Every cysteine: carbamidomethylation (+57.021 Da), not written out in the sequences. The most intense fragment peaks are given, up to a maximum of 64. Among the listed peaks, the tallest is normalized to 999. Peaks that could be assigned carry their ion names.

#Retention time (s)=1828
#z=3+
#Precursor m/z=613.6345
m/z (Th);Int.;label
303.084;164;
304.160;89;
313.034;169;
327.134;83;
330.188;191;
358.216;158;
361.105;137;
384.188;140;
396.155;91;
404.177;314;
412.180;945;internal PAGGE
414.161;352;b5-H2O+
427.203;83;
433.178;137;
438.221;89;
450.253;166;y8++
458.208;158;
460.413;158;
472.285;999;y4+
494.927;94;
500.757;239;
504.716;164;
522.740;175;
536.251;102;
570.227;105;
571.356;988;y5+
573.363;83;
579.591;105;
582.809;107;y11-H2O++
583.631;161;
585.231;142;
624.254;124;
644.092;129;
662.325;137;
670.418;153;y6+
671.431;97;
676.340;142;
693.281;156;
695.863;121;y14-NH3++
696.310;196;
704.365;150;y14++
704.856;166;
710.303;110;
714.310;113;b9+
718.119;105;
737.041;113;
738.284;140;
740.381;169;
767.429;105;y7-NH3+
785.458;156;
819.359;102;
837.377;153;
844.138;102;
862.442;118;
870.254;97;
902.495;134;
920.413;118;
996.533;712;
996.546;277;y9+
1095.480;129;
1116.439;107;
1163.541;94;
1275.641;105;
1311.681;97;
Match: SSDAAPAGGEPDNVVSLPR
How sure: high, 90%
Next best: none in contention
Theoretical neutral mass: 1837.8806 Da; Bonds covered: 7 of 18; Protein: Tim44-like domain-containing protein (BruAb1_2049, Q57AI4); Position in protein: 45-63; Protein's organism: Brucella abortus; Observed mass: 1837.882 Da; Order taken from the database: S1-A5, P6-G9, D12-N13, S16-R19

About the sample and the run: The material is from Brucella abortus. Sample conditions: material: cell lysate; extract: Strep-tag affinity pull-down of MpcA (MagStrep XT beads). Digestion protease: trypsin. MS/MS acquired on timsTOF Pro.